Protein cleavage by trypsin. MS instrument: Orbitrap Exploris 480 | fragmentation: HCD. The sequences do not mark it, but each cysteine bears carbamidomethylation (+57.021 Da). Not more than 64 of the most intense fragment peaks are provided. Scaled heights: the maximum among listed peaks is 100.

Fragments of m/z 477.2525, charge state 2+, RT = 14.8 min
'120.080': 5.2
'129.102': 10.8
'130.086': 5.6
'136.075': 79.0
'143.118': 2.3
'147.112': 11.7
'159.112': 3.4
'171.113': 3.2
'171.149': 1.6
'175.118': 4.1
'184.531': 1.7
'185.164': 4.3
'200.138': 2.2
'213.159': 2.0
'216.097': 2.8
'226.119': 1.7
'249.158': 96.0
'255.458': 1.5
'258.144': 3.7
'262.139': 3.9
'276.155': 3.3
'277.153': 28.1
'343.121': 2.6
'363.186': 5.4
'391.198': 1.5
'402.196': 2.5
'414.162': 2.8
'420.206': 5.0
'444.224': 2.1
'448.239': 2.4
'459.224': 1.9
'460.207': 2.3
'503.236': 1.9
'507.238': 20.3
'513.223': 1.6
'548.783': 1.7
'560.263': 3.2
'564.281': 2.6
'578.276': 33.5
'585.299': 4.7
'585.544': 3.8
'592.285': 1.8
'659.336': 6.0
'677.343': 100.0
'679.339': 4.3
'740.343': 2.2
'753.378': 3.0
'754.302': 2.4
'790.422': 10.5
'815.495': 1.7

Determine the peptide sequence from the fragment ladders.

The neutral mass is 952.490 Da for the 2+ precursor at m/z 477.2525.

Beginning at water plus a proton (19.018), read the y ions from the C-terminus:
y1 147.112: +128.094 = K
y2 276.155: +129.043 = E
y3 363.186: +87.031 = S
y4 420.206: +57.020 = G
y5 507.238: +87.032 = S
y6 578.276: +71.038 = A
y7 677.343: +99.067 = V
y8 790.422: +113.079 = L/I
What is left from the last y ion to MH+: 163.08 = Y

Peptide matched to the spectrum: YIVASGSEK, computed mass 952.487 Da. These steps cannot tell L from I.

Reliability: confident
Ions assigned: 129.102 y(1)-H2O | 130.086 y(1)-NH3 | 136.075 imm. Y | 143.118 internal VA-CO | 147.112 y(1) | 171.113 internal VA | 185.164 internal IV-CO | 213.159 internal IV | 216.097 internal ASG | 249.158 a(2) | 258.144 y(2)-H2O | 276.155 y(2) | 277.153 b(2) | 363.186 y(3) | 402.196 y(4)-H2O | 420.206 y(4) | 507.238 y(5) | 560.263 y(6)-H2O | 578.276 y(6) | 659.336 y(7)-H2O | 677.343 y(7) | 790.422 y(8)